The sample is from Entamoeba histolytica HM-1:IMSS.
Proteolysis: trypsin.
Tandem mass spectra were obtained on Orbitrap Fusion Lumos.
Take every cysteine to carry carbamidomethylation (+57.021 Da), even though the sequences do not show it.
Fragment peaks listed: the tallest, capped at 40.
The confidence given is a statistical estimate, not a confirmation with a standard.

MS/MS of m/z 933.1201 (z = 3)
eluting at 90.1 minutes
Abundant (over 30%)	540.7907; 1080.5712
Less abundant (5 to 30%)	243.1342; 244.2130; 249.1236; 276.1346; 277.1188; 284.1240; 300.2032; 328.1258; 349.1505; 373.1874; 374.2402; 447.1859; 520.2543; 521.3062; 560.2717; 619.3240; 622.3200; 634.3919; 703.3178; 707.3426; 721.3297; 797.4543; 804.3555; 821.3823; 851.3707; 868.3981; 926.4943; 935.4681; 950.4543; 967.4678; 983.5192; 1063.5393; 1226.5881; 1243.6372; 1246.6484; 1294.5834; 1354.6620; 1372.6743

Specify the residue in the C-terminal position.
K (lysine).

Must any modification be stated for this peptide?
The answer is no.

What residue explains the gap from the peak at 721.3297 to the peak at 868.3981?
Difference 147.0684, in line with phenylalanine (F) (residue mass 147.0684).

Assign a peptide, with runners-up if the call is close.
FSNPFQFVGSNSIEYPGEYLFNIK
Assignment confidence: very high, 99%
Other candidates: none found

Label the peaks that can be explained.
y3 374.2402, y4 521.3062, y5 634.3919, y6 797.4543, y7 926.4943, y8 983.5192, y9 1080.5712, y9++ 540.7907, y10 1243.6372, y10++ 622.3200, y11 1372.6743, b3 349.1505, b6 721.3297, b7 868.3981, b8 967.4678, y9-NH3 1063.5393, y11-H2O 1354.6620, b6-H2O 703.3178, b7-NH3 851.3707, b12-H2O 1294.5834, internal IE 243.1342, internal FQ 276.1346, internal PGE 284.1240, internal PFQ 373.1874, internal EYPG 447.1859, internal PFQF 520.2543, internal PGEYL 560.2717, internal PFQFV 619.3240, internal PGEYLF 707.3426

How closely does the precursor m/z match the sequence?
-1.8 ppm, based on a calculated m/z of 933.1218.